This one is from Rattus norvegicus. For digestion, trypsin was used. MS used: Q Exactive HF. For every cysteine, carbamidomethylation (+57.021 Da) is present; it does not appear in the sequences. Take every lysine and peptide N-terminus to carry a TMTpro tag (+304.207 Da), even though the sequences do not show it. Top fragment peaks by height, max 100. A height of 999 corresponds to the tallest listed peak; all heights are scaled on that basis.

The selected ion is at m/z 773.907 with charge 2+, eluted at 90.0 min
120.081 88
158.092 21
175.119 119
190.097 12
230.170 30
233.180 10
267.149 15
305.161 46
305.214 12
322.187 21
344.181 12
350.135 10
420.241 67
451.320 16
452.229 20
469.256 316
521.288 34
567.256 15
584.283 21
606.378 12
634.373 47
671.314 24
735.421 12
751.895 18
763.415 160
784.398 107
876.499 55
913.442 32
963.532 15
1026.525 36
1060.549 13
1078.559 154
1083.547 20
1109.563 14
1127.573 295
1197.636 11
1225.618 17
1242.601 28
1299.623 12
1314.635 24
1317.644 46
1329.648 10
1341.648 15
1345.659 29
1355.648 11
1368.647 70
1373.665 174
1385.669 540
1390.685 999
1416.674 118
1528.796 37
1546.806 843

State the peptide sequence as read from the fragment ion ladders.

The precursor at m/z 773.907 with charge 2+ has a neutral mass of 1545.799 Da.

y series read C-terminus first; origin at water plus a proton (19.018):
y1 175.119: +156.101 = R
y2 322.187: +147.068 = F
y3 469.256: +147.069 = F
y4 584.283: +115.027 = D
y5 671.314: +87.031 = S
y6 784.398: +113.084 = L/I
y7 913.442: +129.044 = E
y8 1026.525: +113.083 = L/I
y9 1127.573: +101.048 = T
Gap between the last y ion and the whole peptide (MH+): 419.23 = D with the terminal +304.21

b-ion series, N-terminus onward, starting at 1.007 (a proton):
b1 420.241: +419.234 = D with the terminal +304.21
b2 521.288: +101.047 = T
b3 634.373: +113.085 = L/I
b4 763.415: +129.042 = E
b5 876.499: +113.084 = L/I
b6 963.532: +87.033 = S
b7 1078.559: +115.027 = D
b8 1225.618: +147.059 = F
Mass difference, last b ion to MH+ minus H2O: 303.18 = a gap that fits F + R (order open)

We match the spectrum to DTLEISDFFR, calculated mass 1545.800 Da. Note that the steps do not separate L from I.

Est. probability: 99%
Annotation:
1546.806 → precursor
469.256 → y(3)
1127.573 → y(9)
763.415 → b(4)
1078.559 → b(7)
175.119 → y(1)
784.398 → y(6)
120.081 → Imm-F
420.241 → b(1)
876.499 → b(5)
634.373 → b(3)
305.161 → y(2)-NH3
1026.525 → y(8)
521.288 → b(2)
913.442 → y(7)
671.314 → y(5)
158.092 → y(1)-NH3
584.283 → y(4)
322.187 → y(2)
452.229 → y(3)-NH3
1225.618 → b(8)
567.256 → y(4)-NH3
963.532 → b(6)
1109.563 → y(9)-H2O
1060.549 → b(7)-H2O
305.214 → tag ion
344.181 → int TLE
606.378 → a(3)
735.421 → a(4)
1197.636 → a(8)
350.135 → int SDF